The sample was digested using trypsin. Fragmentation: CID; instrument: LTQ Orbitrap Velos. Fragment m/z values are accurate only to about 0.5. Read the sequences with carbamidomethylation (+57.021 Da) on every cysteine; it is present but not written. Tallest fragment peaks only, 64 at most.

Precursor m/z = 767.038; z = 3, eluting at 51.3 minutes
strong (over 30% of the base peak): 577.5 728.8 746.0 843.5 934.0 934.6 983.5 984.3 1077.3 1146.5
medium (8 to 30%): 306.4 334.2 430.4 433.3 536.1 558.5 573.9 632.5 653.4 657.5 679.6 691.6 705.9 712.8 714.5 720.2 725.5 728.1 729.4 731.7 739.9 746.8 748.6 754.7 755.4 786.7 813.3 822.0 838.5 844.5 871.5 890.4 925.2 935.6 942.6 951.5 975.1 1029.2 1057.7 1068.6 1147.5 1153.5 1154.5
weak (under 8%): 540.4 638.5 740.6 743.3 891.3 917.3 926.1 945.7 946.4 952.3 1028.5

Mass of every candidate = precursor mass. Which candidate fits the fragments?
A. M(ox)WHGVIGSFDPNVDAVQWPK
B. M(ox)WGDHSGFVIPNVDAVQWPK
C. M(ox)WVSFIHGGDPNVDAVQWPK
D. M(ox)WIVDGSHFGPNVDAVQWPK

M(ox)WVSFIHGGDPNVDAVQWPK (C).

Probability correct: 0.99
What each peak is: {"y3": 430.4, "y4": 558.5, "y5": 657.5, "y7": 843.5, "y8": 942.6, "y10": 1153.5, "y10^2": 577.5, "y16^2": 890.4, "y17^2": 934.0, "y18^2": 983.5, "b2": 334.2, "b3": 433.3, "b7": 917.3, "b10": 1146.5, "b10^2": 573.9, "b12^2": 679.6, "b13^2": 728.8, "b14^2": 786.7, "b15^2": 822.0, "b16^2": 871.5, "b18^2": 1028.5, "b19^2": 1077.3, "y4-H2O": 540.4, "a8": 946.4, "y7 isotope": 844.5, "b10 isotope": 1147.5, "y10 isotope": 1154.5}